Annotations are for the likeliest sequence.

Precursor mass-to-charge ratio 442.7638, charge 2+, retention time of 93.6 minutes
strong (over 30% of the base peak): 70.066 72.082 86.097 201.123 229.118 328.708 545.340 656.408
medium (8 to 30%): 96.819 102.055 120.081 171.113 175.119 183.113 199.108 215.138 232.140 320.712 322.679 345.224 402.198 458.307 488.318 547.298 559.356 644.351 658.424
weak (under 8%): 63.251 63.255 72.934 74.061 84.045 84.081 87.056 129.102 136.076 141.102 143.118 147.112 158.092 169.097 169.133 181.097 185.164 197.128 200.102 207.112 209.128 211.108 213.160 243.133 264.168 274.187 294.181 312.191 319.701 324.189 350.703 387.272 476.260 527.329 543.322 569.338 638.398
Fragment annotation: 175.12 (y1), 232.14 (y2), 345.22 (y3), 458.31 (y4), 559.36 (y5), 656.41 (y6), 328.71 (y6^2), 229.12 (b2), 158.09 (y1-17), 638.40 (y6-18), 319.70 (y6-18^2), 211.11 (b2-18), 201.12 (a2), 143.12 (internal LG-28), 171.11 (internal LG), 181.10 (internal PT-18), 197.13 (internal TL-18), 199.11 (internal PT), 215.14 (internal TL), 294.18 (internal PTL-18), 312.19 (internal PTL), 70.07 (P immonium), 72.08 (V immonium), 74.06 (T immonium), 84.05 (E-18 immonium), 86.10 (L/I immonium), 102.06 (E immonium)
First choice: VEPTLLGR
Probability: 0.99
PTMs: none
Calculated mass: 883.5127 Da
Precursor mass error: +0.4 ppm
Explained intensity: 71%
Backbone bonds with an ion: 6 of 7
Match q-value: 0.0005
Neutral mass: 883.513 Da
Stretches of unproven order: V1-E2

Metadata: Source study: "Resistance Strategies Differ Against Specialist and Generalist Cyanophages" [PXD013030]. Sample conditions: organism: Synechococcus; treatment: uninfected. Protease used: trypsin. The fragmentation method was HCD, and the measurements were made on Q Exactive.